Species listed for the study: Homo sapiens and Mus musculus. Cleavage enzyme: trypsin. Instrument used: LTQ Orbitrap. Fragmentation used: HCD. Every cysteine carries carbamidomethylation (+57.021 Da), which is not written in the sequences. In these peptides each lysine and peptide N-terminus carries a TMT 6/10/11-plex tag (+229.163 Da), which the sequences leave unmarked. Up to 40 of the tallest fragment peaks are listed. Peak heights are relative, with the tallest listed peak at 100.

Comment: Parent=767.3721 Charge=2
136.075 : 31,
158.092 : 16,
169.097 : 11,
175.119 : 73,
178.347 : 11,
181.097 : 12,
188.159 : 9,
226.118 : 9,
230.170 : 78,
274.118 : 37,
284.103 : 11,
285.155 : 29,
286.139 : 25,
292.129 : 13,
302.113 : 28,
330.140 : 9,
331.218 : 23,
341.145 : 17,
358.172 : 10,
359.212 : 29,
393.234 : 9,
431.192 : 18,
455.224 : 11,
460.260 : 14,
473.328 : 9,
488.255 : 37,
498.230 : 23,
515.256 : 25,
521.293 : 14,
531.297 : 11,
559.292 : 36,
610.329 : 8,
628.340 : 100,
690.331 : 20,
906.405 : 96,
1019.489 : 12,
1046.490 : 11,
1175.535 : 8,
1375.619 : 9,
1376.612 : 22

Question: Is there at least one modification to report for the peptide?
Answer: No modification to report.

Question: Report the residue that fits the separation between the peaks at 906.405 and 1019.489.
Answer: Taking the difference yields 113.084, in agreement with leucine or isoleucine (L/I), residue mass 113.084.

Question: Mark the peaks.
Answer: [(158.09, "y1-NH3"), (169.10, "PA internal"), (175.12, "y1"), (226.12, "PAG internal"), (230.17, "tag ion"), (330.14, "y3-NH3"), (331.22, "a1"), (341.15, "PAGD internal"), (359.21, "b1"), (460.26, "a2"), (488.26, "b2"), (498.23, "y5-NH3"), (515.26, "y5"), (531.30, "a3"), (559.29, "b3"), (610.33, "y6-H2O"), (628.34, "y6"), (690.33, "b4"), (906.41, "b6"), (1019.49, "b7"), (1046.49, "y10"), (1175.54, "y11")]

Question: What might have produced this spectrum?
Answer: EEAMTDLPAGDR
Certainty: very high

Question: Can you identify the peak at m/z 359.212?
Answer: At m/z 359.212 the ion is b1, which denotes the first residue (E), charge 1+.

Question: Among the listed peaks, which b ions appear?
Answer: b1, b2, b3, b4, b6 and b7.

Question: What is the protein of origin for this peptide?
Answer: Death domain-containing protein CRADD (CRADD, P78560, Homo sapiens), residues 91 to 102.

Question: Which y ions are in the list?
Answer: y1, y5, y6, y10 and y11.